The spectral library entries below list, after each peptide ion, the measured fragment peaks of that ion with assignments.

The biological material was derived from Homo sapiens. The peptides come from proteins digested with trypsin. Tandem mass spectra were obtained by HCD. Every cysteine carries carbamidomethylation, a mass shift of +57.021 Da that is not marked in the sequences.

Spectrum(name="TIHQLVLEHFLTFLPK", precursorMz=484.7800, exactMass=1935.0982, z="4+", mzs=[120.0805, 123.0803, 129.1019, 130.0861, 147.1121, 163.0860, 175.1184, 187.1436, 191.0807, 226.1538, 244.1644, 251.1492, 262.1170, 266.1231, 283.1752, 352.1952, 379.2068, 380.1915, 424.2958, 429.2335, 466.3628, 467.2995, 480.2546, 494.2206, 501.7903, 575.3284, 593.2904, 600.8278, 605.3575, 609.8330, 622.8516, 638.3636, 662.3619, 663.3665, 706.3721, 718.3568, 720.3926, 776.4515, 777.4191, 865.5103], intensities=[887, 142, 271, 170, 283, 415, 118, 283, 435, 213, 1000, 161, 283, 171, 323, 193, 170, 149, 134, 125, 137, 154, 244, 240, 299, 148, 366, 118, 143, 149, 170, 124, 236, 438, 165, 265, 152, 175, 182, 225], assignment=["immonium F", "", "y1-H2O", "y1-NH3", "y1", "", "", "a2", "", "y2-H2O", "y2", "internal IH", "", "internal HQ", "", "b3", "internal IHQ", "internal LEH", "", "", "", "", "b4", "", "y8(2+)", "b5-H2O", "", "b10-H2O(2+)", "y5", "b10(2+)", "y10(2+)", "", "", "", "", "", "", "", "", "y7"])
Probability: 99%

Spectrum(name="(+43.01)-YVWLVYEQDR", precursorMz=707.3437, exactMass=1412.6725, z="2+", mzs=[127.0865, 136.0757, 147.1129, 158.0923, 159.0917, 170.0602, 175.1190, 179.0816, 187.0865, 207.0764, 228.1341, 235.1443, 255.1490, 263.1395, 272.1756, 273.1193, 286.1549, 290.1461, 293.1131, 300.1704, 306.1447, 327.1666, 363.1659, 375.1657, 399.2380, 401.1773, 418.2054, 449.2180, 492.2238, 547.2456, 605.3045, 693.2825, 702.3784, 703.3807, 710.3099, 809.3782, 816.4683, 922.4630, 1108.5417, 1207.6129], intensities=[48, 331, 45, 52, 738, 41, 457, 570, 61, 780, 61, 111, 57, 82, 210, 58, 145, 47, 73, 162, 634, 71, 56, 42, 82, 88, 166, 64, 276, 171, 94, 90, 106, 139, 763, 1000, 43, 732, 547, 135], assignment=["", "immonium Y", "", "y1-NH3", "immonium W", "", "y1", "a1", "", "b1", "", "internal VY-CO", "", "internal VY", "internal WL-CO", "y2-NH3", "internal VW", "y2", "internal YE", "internal WL", "b2", "", "", "", "internal VWL", "y3-NH3", "y3", "", "b3", "y4", "b4", "y5-NH3", "", "", "y5", "y6", "", "y7", "y8", "y9"])
Probability: 99%

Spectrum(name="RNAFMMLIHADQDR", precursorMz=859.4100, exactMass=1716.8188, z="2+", mzs=[120.0806, 129.1019, 136.0754, 157.1080, 158.0922, 175.1184, 251.1497, 398.2198, 418.2030, 556.8151, 577.3244, 604.2708, 681.8578, 741.3240, 772.3561, 780.4046, 795.4759, 797.4250, 829.3973, 837.4435, 838.4307, 841.4273, 842.3997, 844.4444, 847.3905, 849.9482, 850.4368, 850.9009, 854.4095, 921.4724, 936.4995, 949.5007, 958.5438, 977.4999, 1205.6064, 1300.6230, 1362.7458, 1447.6829, 1543.7174, 1561.7308], intensities=[96, 224, 81, 87, 83, 769, 140, 118, 638, 88, 352, 95, 105, 123, 87, 88, 182, 435, 133, 123, 112, 84, 81, 97, 101, 104, 437, 1000, 93, 215, 130, 117, 120, 220, 90, 536, 84, 96, 410, 233], assignment=["immonium F", "", "", "y1-H2O", "y1-NH3", "y1", "internal IH", "", "y3", "", "", "y5", "", "y6", "b13(2+)", "", "", "", "", "", "", "", "", "", "b7-NH3", "", "", "precursor-NH3(2+)", "y7", "", "", "", "", "b8", "", "b11", "", "y12", "b13", "y13"])
Probability: 99%

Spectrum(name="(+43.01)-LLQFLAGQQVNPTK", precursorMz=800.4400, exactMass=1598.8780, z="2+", mzs=[120.0807, 129.1021, 130.0860, 136.0754, 147.1126, 157.0968, 169.1333, 171.1123, 175.1189, 197.1282, 199.1803, 226.1181, 242.1493, 256.1445, 268.1433, 270.1808, 284.1371, 288.1364, 296.1388, 345.2129, 389.2184, 398.2390, 442.3003, 459.2550, 466.2447, 545.3074, 558.3179, 658.3873, 761.4255, 871.4603, 890.4737, 942.4960, 961.5101, 976.6214, 1055.5802, 1074.5879, 1131.6160, 1132.6000, 1202.6552, 1244.7004], intensities=[698, 647, 196, 523, 308, 643, 263, 175, 302, 315, 197, 190, 597, 267, 214, 517, 492, 221, 340, 651, 266, 586, 233, 387, 212, 716, 200, 173, 257, 785, 391, 965, 548, 184, 473, 218, 1000, 303, 500, 556], assignment=["immonium F", "a1", "y1-NH3", "", "y1", "b1", "", "", "", "", "", "", "internal LQ", "", "", "b2", "", "", "", "y3", "internal LQF", "b3", "", "y4", "", "b4", "y5", "b5", "", "y8", "", "y9", "", "", "y10", "", "", "", "y11", ""])
Probability: 99%